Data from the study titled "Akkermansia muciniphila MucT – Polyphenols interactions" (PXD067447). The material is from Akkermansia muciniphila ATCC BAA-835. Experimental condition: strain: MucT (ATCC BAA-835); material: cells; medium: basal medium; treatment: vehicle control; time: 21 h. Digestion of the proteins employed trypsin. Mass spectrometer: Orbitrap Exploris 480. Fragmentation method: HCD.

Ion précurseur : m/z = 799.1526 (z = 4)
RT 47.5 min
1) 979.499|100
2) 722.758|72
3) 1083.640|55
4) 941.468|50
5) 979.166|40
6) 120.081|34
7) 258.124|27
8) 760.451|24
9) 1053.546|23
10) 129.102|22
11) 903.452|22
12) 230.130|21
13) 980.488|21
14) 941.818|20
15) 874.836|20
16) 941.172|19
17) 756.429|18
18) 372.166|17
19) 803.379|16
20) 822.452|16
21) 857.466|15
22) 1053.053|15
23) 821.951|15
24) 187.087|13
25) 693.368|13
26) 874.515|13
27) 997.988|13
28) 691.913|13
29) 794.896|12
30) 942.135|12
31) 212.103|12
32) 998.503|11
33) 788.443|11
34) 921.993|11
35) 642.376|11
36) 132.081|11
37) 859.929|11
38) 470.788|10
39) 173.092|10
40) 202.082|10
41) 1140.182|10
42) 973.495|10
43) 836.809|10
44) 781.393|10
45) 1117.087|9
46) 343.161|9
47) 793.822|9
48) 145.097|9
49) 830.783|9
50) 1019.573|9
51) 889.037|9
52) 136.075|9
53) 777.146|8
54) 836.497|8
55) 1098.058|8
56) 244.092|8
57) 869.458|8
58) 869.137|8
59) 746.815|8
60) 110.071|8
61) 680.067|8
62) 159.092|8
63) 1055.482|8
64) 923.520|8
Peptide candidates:
1. AWDLCDEKKFDEAMEVLTELRTAQVPR: 0.90
Modified residues: none; Formula: C139H221N37O45S2; Calculated mass: 3192.5584 Da; Precursor mass error: +7.2 ppm; Intensity explained: 32%; Bond coverage: 12 of 26; Protein match: Uncharacterized protein (CXU09_02215, A0AAP8NNJ9); Location: 329-355; Species: Akkermansia muciniphila; Stretches of unproven order: D3-L4, C5-K8, K9-F10, L17-E19, L20-R27
Marked peaks: 120.081 is imm(F), 159.092 is imm(W), 230.130 is a2+, 258.124 is b2+, 470.788 is y8++, 642.376 is y11++, 691.913 is y12++, 756.429 is y13++, 781.393 is y26++++, 794.896 is prec-NH3++++, 821.951 is y14++, 822.452 is y14++ iso1, 857.466 is y15++, 903.452 is y23+++, 921.993 is y16++, 979.499 is y17++, 1117.087 is y19++